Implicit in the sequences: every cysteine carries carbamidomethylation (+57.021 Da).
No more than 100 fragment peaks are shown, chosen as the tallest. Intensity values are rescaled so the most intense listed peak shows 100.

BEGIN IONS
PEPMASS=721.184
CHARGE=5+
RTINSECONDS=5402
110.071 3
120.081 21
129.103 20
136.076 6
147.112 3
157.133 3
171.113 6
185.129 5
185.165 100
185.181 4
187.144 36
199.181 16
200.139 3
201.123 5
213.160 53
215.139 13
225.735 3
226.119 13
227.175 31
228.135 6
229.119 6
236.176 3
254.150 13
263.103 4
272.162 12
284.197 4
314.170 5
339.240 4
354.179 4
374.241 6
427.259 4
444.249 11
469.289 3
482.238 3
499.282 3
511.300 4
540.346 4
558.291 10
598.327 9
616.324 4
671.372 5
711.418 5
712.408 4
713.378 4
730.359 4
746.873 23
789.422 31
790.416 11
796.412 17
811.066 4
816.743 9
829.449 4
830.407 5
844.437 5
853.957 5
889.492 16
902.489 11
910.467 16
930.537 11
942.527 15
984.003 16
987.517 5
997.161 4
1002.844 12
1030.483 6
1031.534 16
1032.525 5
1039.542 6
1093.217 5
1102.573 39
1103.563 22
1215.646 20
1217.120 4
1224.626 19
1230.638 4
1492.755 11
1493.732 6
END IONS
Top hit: LVLGTLNSEKVPQQQFDLVFDKDFELSHNLK
Confidence in the match: fairly high, 90%
Modifications: none | Bond coverage: 14 of 30 | Protein match: C2H2-type domain-containing protein (A0A3Q7HYW7) | Residues: 53-83 | Protein's organism: Solanum lycopersicum | Precursor neutral mass: 3600.884 Da
Fragment assignments:
- a2, 185.165
- b2, 213.160
- y9, 1102.573
- internal-TL-CO, 187.144
- y12^2, 746.873
- y18-NH3^2, 1103.563
- F immonium, 120.081
- y1-H2O, 129.103
- y20^2, 1224.626
- y13^2, 796.412
- y15^2, 910.467
- y16^2, 984.003
- internal-TL, 215.139
- internal-LGT-H2O, 254.150
- internal-PQ, 226.119
- internal-LGT, 272.162
- internal-SEKV, 444.249
- y12, 1492.755
- y20^3, 816.743
- y5, 598.327
- internal-LG, 171.113
- y3, 374.241
- internal-LN, 228.135
- internal-DL, 229.119
- y8, 987.517
- y6, 711.418
- internal-LS, 201.123
- y14-NH3^2, 844.437
- y4, 511.300
- y10, 1230.638
- internal-PQQ, 354.179
- internal-FD, 263.103
- internal-PQQQ, 482.238
- H immonium, 110.071
- internal-LN-CO, 200.139
- y1, 147.112

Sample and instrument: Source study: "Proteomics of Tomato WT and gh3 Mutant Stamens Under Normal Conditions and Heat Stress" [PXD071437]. Sample origin: Solanum lycopersicum. Digestion was done with trypsin. Mass spectrometer: Q Exactive.